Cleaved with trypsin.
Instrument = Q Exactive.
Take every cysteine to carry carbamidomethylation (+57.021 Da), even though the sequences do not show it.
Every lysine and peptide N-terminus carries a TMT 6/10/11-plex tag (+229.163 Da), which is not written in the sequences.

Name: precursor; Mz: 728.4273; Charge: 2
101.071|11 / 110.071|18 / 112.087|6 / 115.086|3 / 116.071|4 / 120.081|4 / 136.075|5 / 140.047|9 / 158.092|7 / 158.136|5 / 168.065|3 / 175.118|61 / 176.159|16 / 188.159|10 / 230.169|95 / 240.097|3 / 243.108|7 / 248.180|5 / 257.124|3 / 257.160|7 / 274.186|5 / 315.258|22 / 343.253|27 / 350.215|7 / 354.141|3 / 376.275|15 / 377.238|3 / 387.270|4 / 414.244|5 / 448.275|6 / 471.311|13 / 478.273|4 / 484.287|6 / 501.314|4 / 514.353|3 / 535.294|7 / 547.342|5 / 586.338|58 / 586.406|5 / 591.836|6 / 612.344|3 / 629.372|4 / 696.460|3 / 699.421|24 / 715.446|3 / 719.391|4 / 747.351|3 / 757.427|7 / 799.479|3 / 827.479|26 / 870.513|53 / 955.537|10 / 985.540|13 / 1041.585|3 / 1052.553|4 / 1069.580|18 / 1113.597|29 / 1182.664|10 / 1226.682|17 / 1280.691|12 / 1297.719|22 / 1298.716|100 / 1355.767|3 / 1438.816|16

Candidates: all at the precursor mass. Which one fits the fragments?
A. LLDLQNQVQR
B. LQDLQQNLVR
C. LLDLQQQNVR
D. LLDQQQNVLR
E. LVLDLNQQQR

Answer: B

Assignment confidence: confident
Annotated peaks: {"101.071": "Imm-Q", "112.087": "Imm-R-NH3", "158.092": "y1-NH3", "175.118": "y1", "230.169": "tag ion", "243.108": "int. QN", "257.124": "int. QQ", "257.160": "y2-NH3", "274.186": "y2", "315.258": "a1", "343.253": "b1", "387.270": "y3", "471.311": "b2", "484.287": "y4-NH3", "501.314": "y4", "586.338": "b3", "612.344": "y5-NH3", "629.372": "y5", "699.421": "b4", "757.427": "y6", "799.479": "a5", "827.479": "b5", "870.513": "y7", "955.537": "b6", "985.540": "y8", "1041.585": "a7", "1052.553": "b7-NH3", "1069.580": "b7", "1113.597": "y9", "1182.664": "b8"}